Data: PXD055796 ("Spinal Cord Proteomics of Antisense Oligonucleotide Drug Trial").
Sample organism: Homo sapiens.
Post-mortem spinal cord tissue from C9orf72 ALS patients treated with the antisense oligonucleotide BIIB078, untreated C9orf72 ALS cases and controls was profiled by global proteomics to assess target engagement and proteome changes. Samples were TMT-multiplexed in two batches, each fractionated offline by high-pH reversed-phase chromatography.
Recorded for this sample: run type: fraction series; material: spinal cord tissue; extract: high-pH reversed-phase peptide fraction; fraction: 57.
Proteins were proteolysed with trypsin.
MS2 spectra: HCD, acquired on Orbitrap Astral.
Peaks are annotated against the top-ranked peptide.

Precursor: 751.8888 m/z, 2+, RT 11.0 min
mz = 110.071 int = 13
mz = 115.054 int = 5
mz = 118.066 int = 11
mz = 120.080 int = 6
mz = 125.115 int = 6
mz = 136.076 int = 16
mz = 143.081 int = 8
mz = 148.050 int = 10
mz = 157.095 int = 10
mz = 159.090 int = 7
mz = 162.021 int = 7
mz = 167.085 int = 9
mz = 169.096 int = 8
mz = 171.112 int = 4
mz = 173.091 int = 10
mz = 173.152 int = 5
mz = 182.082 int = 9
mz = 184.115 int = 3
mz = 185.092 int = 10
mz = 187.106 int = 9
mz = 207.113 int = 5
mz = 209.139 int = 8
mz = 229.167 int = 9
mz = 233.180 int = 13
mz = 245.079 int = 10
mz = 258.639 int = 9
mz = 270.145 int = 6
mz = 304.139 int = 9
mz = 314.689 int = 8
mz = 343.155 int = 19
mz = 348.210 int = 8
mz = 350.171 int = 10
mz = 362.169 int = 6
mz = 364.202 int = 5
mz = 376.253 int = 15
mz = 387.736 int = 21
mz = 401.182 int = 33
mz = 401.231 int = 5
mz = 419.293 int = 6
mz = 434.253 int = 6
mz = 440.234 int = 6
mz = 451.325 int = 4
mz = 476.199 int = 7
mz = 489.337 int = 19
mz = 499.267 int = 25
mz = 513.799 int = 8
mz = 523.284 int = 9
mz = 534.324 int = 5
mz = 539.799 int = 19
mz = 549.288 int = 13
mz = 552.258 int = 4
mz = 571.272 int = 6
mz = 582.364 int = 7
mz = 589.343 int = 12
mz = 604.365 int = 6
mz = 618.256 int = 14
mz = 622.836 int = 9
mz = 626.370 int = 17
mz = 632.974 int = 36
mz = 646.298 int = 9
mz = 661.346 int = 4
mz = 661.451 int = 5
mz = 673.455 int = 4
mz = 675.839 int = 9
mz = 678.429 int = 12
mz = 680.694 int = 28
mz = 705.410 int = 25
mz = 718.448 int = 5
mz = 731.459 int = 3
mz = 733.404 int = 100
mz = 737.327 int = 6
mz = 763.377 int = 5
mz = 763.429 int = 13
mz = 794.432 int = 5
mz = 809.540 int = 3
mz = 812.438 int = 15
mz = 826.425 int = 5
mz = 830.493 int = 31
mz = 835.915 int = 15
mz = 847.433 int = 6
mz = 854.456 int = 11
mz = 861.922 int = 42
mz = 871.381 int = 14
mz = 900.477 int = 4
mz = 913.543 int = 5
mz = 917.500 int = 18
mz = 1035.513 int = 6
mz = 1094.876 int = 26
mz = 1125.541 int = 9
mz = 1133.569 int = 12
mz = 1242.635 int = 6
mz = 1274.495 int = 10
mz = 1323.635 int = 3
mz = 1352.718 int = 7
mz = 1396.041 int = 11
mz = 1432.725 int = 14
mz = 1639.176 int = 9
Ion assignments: 182.082 is y1 +Y, 376.253 is b1 +[TMTpro]-A, 489.337 is b2 +I, 604.365 is b3 +D, 733.404 is b4 +E, 917.500 is b6 +PS, 705.410 is a4, 120.080 is imm. F, 136.076 is imm. Y
Hits:
* [TMTpro]-AIDEPSFSVAY: very strong
Modified residues: a TMTpro tag on the N-terminus
Chemical formula: C63[13C]7H104N12[15N]2O22
Theoretical neutral mass: 1501.7625 Da
Matched intensity: 19%
Bond coverage: 6 of 10
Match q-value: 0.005
Source protein: Eukaryotic translation initiation factor 4 gamma 3 (EIF4G3, O43432)
Location: 799-809
Specificity: one end was not made by the enzyme